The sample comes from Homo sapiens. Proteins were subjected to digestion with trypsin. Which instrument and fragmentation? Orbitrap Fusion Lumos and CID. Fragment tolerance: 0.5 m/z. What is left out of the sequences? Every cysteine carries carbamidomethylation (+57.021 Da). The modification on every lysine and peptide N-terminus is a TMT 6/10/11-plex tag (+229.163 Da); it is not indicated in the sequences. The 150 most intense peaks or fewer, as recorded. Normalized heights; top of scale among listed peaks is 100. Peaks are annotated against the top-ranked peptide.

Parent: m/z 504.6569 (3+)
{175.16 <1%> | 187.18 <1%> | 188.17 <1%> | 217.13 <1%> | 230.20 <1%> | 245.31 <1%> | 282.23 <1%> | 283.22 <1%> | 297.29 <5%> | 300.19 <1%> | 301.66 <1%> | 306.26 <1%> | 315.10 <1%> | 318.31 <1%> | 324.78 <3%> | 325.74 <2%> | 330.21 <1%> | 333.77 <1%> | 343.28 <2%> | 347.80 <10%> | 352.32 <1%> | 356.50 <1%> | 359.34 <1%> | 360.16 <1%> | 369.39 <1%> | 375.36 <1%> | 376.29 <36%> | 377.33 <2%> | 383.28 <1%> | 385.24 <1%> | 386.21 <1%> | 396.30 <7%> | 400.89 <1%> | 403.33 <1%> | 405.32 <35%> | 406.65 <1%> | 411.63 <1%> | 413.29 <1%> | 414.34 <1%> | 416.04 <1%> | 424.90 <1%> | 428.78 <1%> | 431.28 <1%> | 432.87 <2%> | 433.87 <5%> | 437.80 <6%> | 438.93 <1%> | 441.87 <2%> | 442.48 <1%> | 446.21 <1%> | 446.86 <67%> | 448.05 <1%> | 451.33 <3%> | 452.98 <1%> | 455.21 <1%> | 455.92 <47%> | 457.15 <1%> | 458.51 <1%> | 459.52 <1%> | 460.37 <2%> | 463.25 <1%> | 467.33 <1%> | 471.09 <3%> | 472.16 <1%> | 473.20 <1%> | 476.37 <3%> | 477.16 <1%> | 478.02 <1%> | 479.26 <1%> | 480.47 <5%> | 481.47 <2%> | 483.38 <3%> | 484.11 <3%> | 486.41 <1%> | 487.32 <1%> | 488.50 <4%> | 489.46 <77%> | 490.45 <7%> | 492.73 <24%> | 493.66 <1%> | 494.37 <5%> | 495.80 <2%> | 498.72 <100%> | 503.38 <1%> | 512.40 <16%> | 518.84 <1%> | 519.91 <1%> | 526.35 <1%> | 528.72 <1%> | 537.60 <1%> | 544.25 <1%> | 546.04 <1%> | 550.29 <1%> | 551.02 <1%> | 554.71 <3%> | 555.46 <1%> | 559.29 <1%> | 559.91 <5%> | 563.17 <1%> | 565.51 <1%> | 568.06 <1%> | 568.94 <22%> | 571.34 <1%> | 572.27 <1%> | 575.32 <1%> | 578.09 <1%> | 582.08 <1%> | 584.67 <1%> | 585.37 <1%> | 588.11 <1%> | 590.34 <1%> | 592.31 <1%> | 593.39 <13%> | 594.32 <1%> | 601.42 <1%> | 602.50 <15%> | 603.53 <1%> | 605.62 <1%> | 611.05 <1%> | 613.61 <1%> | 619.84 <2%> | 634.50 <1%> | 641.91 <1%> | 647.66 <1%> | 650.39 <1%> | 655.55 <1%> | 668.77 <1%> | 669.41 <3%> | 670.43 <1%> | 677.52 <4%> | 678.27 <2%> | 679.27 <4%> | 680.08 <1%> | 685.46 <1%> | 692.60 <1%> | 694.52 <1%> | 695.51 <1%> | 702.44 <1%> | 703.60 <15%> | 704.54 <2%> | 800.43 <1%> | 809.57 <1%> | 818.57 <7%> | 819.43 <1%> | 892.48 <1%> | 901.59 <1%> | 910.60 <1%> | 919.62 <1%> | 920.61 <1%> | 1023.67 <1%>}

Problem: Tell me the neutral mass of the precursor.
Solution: In daltons, 1510.949, from (m/z − 1.00728) × 3.

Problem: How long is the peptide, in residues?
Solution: Number of residues: 9.

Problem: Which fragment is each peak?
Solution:
| m/z | ion |
|---|---|
| 297.29 | b3(2+) |
| 347.80 | b4(2+) |
| 376.29 | y1 |
| 377.33 | y1 13C |
| 396.30 | b5-18(2+) |
| 405.32 | b5(2+) |
| 446.86 | b6-18(2+) |
| 451.33 | y6-18(2+) |
| 455.92 | b6(2+) |
| 489.46 | y2 |
| 490.45 | y2 13C |
| 498.72 | precursor-18(3+) |
| 512.40 | b7(2+) |
| 559.91 | b8-18(2+) |
| 568.94 | b8(2+) |
| 593.39 | b3 |
| 594.32 | b3 13C |
| 602.50 | y3 |
| 603.53 | y3 13C |
| 703.60 | y4 |
| 704.54 | y4 13C |
| 818.57 | y5 |
| 819.43 | y5 13C |

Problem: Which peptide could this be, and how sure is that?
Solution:
#1 LLHTDTLLK (confidence 99%)

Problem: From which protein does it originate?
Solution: E3 ISG15--protein ligase HERC5 (HERC5, Q9UII4), residues 644 to 652.

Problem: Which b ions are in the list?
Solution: b3, b4, b5, b6, b7 and b8.